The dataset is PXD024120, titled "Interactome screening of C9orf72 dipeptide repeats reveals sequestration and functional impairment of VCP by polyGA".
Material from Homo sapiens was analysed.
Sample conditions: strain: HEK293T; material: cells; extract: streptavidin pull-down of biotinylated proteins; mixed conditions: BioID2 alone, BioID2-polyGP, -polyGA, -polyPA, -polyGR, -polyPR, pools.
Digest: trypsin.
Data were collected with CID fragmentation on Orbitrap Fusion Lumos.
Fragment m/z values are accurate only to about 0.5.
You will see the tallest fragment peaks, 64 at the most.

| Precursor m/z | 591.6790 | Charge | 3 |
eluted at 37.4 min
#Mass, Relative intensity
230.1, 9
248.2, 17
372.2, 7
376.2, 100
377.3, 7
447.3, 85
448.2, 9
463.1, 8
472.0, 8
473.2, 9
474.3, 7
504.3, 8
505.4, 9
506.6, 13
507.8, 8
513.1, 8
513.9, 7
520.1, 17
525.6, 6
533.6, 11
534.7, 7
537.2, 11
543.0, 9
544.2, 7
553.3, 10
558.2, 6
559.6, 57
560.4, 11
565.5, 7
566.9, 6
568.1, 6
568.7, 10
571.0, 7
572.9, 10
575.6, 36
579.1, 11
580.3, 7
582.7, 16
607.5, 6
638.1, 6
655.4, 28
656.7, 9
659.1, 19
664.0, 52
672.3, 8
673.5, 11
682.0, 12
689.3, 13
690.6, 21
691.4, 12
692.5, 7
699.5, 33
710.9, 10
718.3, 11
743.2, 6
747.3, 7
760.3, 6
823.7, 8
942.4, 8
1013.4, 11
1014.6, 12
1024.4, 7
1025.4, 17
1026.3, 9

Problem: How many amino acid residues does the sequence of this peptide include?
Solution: The peptide has 15 residues.

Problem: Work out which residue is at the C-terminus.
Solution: K (lysine).

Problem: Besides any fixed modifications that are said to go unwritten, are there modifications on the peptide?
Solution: Yes, this peptide has a TMT 6/10/11-plex tag on K15.

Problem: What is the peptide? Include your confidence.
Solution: TPHPVLTPVAANQAK[TMT6plex]
Reliability: high
Close rivals: none

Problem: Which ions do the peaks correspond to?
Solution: y1 at 376.2, y2 at 447.3, y4 at 689.3, y5 at 760.3, b9 at 942.4, b9^2 at 472.0, b10 at 1013.4, b11^2 at 543.0, b13^2 at 664.0, b14^2 at 699.5, y4-NH3 at 672.3, b14-H2O^2 at 690.6, y1+i at 377.3, y2+i at 448.2

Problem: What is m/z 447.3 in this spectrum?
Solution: The peak at m/z 447.3 is assigned to y2, which represents the last 2 residues (AK), charge 1+.